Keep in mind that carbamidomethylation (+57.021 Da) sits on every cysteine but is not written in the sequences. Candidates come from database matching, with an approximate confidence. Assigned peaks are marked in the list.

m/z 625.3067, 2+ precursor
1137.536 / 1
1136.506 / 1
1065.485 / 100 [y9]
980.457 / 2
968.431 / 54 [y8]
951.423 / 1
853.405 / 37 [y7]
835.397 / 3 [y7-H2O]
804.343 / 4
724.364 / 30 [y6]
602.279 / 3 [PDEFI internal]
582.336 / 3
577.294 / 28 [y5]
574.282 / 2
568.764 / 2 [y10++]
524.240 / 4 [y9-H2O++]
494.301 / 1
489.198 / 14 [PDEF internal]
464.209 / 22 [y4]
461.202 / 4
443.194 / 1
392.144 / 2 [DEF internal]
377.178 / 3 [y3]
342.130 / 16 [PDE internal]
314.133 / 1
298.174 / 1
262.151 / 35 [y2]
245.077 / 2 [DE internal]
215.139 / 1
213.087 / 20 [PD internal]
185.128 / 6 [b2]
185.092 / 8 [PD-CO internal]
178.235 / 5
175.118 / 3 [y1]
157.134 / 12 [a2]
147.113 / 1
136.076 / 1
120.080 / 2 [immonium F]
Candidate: LAPDEFISDSR [0.99]
Modifications: none
Monoisotopic mass: 1248.5986 Da
Precursor error: +0.2 ppm
Matched intensity: 93%
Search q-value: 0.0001
Source protein: Transmembrane protein 209 (LOC113507403, A0A7E5WYW5)
Residues: 133-143
Species: Trichoplusia ni
Residues the ladder does not order: none

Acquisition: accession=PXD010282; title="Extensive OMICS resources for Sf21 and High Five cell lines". Species listed for the study: Spodoptera frugiperda and Trichoplusia ni. Experimental condition: strain: High Five; material: cells; extract: tryptic peptides, high pH reversed-phase prefractionated; method: MaxQuant Andromeda peak list, HCD FTMS. Protease for the digest: trypsin. Fragment m/z values are singly charged equivalents where a charge could be assigned, and as recorded otherwise.